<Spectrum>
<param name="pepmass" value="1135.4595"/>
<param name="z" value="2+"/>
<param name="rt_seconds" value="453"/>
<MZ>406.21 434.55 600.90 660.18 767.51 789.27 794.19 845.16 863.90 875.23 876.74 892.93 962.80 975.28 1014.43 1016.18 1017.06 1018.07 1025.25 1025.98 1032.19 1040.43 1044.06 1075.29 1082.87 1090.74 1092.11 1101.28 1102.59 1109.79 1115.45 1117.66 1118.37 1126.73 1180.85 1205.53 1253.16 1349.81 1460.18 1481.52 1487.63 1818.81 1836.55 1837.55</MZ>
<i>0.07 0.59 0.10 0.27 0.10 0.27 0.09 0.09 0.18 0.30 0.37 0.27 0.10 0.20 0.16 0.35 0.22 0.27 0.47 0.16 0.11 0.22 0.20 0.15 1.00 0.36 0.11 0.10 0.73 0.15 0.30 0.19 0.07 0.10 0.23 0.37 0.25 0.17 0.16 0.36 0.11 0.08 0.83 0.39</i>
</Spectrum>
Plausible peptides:
1) (+304.21)-EPEEGEDDRDSANGEDDS (confidence 0.99)
Mods: a TMTpro tag on the N-terminus | Formula: C81[13C]7H133N23[15N]2O45 | Monoisotopic mass: 2268.9063 Da | Error: -0.8 ppm | Explained intensity: 44% | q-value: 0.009 | Order taken from the database: P2-E3, G5-E6, R9-D10, S11-D17
Assigned peaks:
mz,ion
406.21,a1
434.55,b1
660.18,b3
789.27,b4
794.19,y8
975.28,b6
1082.87,b17++
1090.74,b7
1126.73,p-H2O++
1205.53,b8
1481.52,y14
1818.81,y17-H2O
1836.55,y17
1837.55,y17 isotope

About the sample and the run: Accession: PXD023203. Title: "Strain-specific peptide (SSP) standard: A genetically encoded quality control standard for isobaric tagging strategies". Taxonomy: Mus musculus. Recorded for this sample: material: liver; mixed channels: liver from 8 mouse strains (129S1/SvImJ, A/J, C57BL/6J, CAST/EiJ, NOD/ShiLtJ, NZO/HlLtJ, PWK/PhJ, WSB/EiJ). Enzymatic digestion was performed using trypsin. Instrument: Orbitrap Eclipse (fragmentation by CID). Fragment tolerance: 0.5 m/z.